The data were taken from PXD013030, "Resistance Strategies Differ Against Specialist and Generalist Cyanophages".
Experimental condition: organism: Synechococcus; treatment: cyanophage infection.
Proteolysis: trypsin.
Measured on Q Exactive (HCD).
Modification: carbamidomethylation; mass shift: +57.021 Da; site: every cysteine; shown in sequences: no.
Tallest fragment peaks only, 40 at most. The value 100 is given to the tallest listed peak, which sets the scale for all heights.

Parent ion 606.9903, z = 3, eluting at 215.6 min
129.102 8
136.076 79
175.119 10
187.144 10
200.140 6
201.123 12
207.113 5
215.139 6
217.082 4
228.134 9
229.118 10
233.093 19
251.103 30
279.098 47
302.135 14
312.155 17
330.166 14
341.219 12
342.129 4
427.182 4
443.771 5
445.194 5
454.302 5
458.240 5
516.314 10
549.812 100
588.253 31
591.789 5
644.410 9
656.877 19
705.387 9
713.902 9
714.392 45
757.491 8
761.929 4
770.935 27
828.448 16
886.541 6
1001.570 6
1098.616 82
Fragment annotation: y9++ at 549.81; y9+ at 1098.62; imm(Y) at 136.08; b2+ at 279.10; y12++ at 714.39; a2+ at 251.10; y13++ at 770.94; y11++ at 656.88; int LN(+0.98)T-H2O at 312.16; y14++ at 828.45; int LN(+0.98)T at 330.17; int DL-CO at 201.12; int TL-CO at 187.14; y1+ at 175.12; y4+ at 516.31; int DL at 229.12; y5+ at 644.41; y12-H2O++ at 705.39; y6+ at 757.49; y8+ at 1001.57; y7+ at 886.54; int TL at 215.14; int DLN(+0.98)T at 445.19; y7++ at 443.77; int PDE at 342.13; int N(+0.98)T at 217.08; y13-H2O++ at 761.93
Suggested sequence: YDLN(+0.98)TLPDELKELVR 0.98
Monoisotopic mass: 1817.9411 Da | Bond coverage: 11 of 14 | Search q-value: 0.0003 | Precursor neutral mass: 1817.949 Da